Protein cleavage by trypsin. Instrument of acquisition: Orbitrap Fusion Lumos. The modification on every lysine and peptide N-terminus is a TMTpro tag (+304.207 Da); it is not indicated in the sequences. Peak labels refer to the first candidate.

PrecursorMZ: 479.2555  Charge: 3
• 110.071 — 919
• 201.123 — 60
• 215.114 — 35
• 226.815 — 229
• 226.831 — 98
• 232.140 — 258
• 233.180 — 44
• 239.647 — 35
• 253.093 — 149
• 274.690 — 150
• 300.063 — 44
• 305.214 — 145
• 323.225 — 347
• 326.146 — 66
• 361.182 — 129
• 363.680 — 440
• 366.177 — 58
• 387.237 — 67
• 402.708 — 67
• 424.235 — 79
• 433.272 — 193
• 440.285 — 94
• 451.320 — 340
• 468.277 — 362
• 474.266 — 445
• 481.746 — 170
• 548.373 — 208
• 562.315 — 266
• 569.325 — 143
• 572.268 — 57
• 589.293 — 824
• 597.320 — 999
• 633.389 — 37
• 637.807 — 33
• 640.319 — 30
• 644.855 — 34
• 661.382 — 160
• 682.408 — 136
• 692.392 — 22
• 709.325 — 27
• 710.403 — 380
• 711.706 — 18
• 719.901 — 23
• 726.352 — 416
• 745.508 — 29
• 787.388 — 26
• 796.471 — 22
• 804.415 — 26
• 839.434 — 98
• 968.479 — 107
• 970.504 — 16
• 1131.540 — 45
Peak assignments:
232.140  y2 +GR
361.182  y3 +E
474.266  y4 +I
589.293  y5 +D
726.352  y6 +H
363.680  y6^2
839.434  y7 +I
968.479  y8 +E
468.277  b1 +Y
597.320  b2 +E
710.403  b3 +I
424.235  b4^2 +H
481.746  b5^2 +D
215.114  y2-NH3
572.268  y5-NH3
709.325  y6-NH3
692.392  b3-H2O
440.285  a1
569.325  a2
682.408  a3
253.093  internal HD
366.177  internal IHD
110.071  H immonium
305.214  cleaved tag
Suggested sequence: YEIHDIEGR
How sure: near certain, 99%
Calculated monoisotopic mass: 1434.7428 Da; Error: +1.3 ppm; Matched intensity: 71%; Order not fixed by the main ion series: G8-R9